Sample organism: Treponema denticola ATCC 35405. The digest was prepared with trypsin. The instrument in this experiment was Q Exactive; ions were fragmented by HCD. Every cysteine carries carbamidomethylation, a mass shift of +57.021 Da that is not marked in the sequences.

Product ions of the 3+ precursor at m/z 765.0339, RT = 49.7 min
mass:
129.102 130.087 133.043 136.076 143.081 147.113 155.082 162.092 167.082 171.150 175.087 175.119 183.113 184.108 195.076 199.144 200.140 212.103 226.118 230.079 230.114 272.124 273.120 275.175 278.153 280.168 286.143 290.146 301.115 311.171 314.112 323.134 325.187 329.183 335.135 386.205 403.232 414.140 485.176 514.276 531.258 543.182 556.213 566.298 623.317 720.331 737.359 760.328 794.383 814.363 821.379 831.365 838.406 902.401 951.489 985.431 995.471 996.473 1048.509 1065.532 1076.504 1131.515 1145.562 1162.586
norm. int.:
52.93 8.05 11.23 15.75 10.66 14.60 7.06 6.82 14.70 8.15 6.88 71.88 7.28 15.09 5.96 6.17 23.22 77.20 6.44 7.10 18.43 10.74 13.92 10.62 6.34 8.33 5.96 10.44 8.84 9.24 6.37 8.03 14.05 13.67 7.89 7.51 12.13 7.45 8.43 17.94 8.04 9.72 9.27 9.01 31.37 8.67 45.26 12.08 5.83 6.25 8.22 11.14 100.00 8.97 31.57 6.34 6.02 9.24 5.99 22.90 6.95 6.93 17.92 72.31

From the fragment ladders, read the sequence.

For precursor m/z 765.0339 and charge 3+: neutral mass 2292.080 Da.

y series (read from the C-terminus; start 19.018, water plus a proton):
y1 175.119: +156.101 = R
y2 290.146: +115.027 = D
y3 403.232: +113.086 = L/I
y4 566.298: +163.066 = Y
y5 623.317: +57.019 = G
y6 737.359: +114.042 = N
y7 838.406: +101.047 = T
y8 951.489: +113.083 = L/I
y9 1065.532: +114.043 = N
y10 1162.586: +97.054 = P
Subtract the last y ion from the whole peptide (MH+): 1130.50 = a stretch that the mass alone does not identify

From a start of one proton (1.007), the b ions read from the N-terminal end:
b2 200.140: +199.133 = a gap that fits A + K (order open)
b3 329.183: +129.043 = E
b? 531.258: +202.075 = a gap that fits A + M, or D + S (order open)
b? 760.328: +229.070 = a gap that fits D + N (order open)
b? 831.365: +71.037 = A
b? 902.401: +71.036 = A
b? 1131.515: +229.114 = a gap that fits Q + T (order open)

The steps fix [199.133]E[202.075][229.070]AA[229.114]PNLTNGYLDR, where a mass stands for residues that they leave open. L is written for L/I.

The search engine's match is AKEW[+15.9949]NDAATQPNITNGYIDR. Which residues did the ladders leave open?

Gap 199.133 -> AK (199.132)
Gap 202.075 -> W[+15.9949] (202.074)
Gap 229.070 -> ND (229.070)
Gap 229.114 -> TQ (229.106)
Whole peptide: calculated 2292.077 Da, measured 2292.080.

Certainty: very likely, 90%
Explained peaks:
  175.119 y1 +R
  290.146 y2 +D
  403.232 y3 +I
  566.298 y4 +Y
  623.317 y5 +G
  737.359 y6 +N
  838.406 y7 +T
  951.489 y8 +I
  1065.532 y9 +N
  1162.586 y10 +P
  200.140 b2 +AK
  329.183 b3 +E
  531.258 b4 +W[+15.9949]
  760.328 b6 +ND
  831.365 b7 +A
  902.401 b8 +A
  1131.515 b10 +TQ
  273.120 y2-NH3
  386.205 y3-NH3
  720.331 y6-NH3
  821.379 y7-NH3
  1048.509 y9-NH3
  1145.562 y10-NH3
  183.113 b2-NH3
  311.171 b3-H2O
  985.431 b9-H2O
  143.081 AA internal
  184.108 PN-CO internal
  212.103 PN internal
  226.118 QP internal
  230.079 ND internal
  230.114 TQ internal
  301.115 NDA internal
  325.187 PNI internal
  335.135 NGY internal
  136.076 Imm-Y